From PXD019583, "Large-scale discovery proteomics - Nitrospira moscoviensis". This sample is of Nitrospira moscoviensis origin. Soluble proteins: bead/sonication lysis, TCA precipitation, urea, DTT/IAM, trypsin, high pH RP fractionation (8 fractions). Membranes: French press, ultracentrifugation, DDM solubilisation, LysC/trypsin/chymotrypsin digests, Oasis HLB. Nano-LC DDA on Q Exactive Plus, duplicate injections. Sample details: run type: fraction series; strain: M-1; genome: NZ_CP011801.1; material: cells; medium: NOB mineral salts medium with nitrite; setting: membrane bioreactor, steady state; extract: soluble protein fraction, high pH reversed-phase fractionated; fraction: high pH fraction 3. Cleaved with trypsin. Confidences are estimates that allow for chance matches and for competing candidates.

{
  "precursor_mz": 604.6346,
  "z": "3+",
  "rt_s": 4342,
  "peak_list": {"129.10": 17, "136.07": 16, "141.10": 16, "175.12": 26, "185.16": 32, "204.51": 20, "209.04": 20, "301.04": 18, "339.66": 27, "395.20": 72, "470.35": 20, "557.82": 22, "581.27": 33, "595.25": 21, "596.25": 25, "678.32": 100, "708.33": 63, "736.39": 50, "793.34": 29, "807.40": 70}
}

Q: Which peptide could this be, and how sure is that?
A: NHEDVLVLVDPADYGR
Chance of being right: 0.99

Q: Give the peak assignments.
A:
m/z 175.12: y1
m/z 395.20: y3
m/z 581.27: y5
m/z 678.32: y6
m/z 339.66: y6^2
m/z 793.34: y7
m/z 595.25: b5
m/z 708.33: b6
m/z 807.40: b7
m/z 136.07: Y immonium

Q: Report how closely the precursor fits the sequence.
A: The computed m/z is 604.6356; the error is therefore -1.7 ppm.